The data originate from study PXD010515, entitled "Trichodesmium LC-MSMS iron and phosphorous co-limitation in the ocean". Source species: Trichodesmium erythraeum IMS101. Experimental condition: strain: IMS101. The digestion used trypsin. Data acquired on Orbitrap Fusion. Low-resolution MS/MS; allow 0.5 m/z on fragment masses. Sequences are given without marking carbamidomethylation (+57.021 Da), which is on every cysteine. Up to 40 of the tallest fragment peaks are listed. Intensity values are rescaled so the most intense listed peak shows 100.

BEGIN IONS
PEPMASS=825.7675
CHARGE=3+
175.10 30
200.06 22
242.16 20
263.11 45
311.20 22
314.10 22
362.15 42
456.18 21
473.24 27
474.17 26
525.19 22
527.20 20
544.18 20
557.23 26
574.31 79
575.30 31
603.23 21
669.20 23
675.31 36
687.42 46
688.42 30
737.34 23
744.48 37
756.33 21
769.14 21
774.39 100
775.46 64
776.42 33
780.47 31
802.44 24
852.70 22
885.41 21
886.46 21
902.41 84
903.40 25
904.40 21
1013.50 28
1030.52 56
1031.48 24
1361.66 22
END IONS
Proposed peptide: FDVLQAQVTLSNEQQSLTNALR, 0.99
Theoretical neutral mass: 2474.2765 Da
Error: +1.7 ppm
Explained intensity: 64%
Backbone bonds with an ion: 12 of 21
Peak assignments: 175.10 y1; 263.11 b2; 362.15 b3; 456.18 y4-NH3; 473.24 y4; 557.23 y5-NH3; 574.31 y5; 575.30 y5 iso1; 603.23 b5; 687.42 y6; 737.34 y13++; 756.33 y7-H2O; 774.39 y7; 775.46 y7 iso1; 802.44 b7; 885.41 y8-NH3; 902.41 y8; 903.40 y8 iso1; 1013.50 y9-NH3; 1030.52 y9; 1031.48 y9 iso1